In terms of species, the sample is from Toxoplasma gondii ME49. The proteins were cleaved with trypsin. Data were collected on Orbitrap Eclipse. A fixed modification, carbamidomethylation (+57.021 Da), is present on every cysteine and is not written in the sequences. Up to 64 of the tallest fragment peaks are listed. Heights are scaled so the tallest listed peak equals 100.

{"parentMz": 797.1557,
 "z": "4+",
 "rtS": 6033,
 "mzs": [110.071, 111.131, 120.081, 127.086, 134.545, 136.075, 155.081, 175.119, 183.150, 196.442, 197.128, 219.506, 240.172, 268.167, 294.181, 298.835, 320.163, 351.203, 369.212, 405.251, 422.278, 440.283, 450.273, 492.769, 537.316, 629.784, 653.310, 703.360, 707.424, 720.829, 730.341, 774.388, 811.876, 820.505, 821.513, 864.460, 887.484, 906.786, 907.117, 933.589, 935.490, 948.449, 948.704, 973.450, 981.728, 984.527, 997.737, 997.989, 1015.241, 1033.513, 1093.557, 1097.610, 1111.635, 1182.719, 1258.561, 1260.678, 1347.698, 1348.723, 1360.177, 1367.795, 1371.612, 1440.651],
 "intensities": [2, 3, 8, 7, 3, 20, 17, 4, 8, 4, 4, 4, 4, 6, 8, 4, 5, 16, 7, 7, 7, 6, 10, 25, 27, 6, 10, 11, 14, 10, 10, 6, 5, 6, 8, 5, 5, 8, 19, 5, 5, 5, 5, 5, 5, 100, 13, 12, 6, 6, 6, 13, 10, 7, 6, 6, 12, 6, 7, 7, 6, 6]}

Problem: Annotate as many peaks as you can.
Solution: 175.119 (y1 +R) | 703.360 (y5) | 774.388 (y6 +A) | 887.484 (y7 +L) | 984.527 (y8 +P) | 492.769 (y8++) | 1097.610 (y9 +L) | 1260.678 (y10 +Y) | 1347.698 (y11 +S) | 1033.513 (y17++) | 906.786 (y23+++) | 155.081 (b2 +GP) | 268.167 (b3 +L) | 369.212 (b4 +T) | 1360.177 (b25++) | 907.117 (b25+++) | 351.203 (b4-H2O) | 450.273 (b5-H2O) | 127.086 (a2) | 240.172 (a3) | 197.128 (int(VP)) | 653.310 (int(PSM(ox)ALH)) | 110.071 (imm H) | 136.075 (imm Y)

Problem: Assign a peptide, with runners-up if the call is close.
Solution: GPLTVPSM(ox)ALHPEDTYLSYLPLAHVYER
Match probability: 0.99

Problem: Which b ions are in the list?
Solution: b2, b3, b4 and b25.

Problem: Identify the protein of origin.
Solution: Long-chain fatty acid CoA ligase, putative (TGME49_243800, S8FA45), residues 346 to 373.

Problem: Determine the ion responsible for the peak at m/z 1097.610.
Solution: That peak, m/z 1097.610, is y9: the last 9 residues (LPLAHVYER), charge 1+.

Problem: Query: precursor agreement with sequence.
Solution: theoretical_mz=797.1549; error=+1.1 ppm.